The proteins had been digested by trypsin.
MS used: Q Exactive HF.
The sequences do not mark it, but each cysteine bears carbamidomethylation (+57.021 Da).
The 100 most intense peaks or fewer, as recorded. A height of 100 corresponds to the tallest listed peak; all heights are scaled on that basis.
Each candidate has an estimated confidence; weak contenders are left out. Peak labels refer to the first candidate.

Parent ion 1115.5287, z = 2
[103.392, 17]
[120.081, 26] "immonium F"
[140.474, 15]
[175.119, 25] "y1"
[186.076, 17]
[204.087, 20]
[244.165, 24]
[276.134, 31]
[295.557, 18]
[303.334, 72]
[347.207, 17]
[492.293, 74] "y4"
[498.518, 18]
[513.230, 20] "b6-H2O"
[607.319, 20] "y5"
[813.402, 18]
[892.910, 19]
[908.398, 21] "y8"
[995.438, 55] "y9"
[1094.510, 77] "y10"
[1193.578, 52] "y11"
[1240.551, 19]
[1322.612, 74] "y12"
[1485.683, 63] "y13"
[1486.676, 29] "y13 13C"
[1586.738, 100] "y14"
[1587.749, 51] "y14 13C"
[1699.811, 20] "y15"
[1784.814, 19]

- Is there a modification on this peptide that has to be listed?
  Yes, the peptide is modified: deamidation on N15.

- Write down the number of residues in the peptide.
  It has 21 residues.

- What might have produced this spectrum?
  AATSEALTYEVVSGN(deam)EDGLFR
Est. probability: 0.90
Other candidates: none

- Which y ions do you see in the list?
  y1, y4, y5, y8, y9, y10, y11, y12, y13, y14 and y15.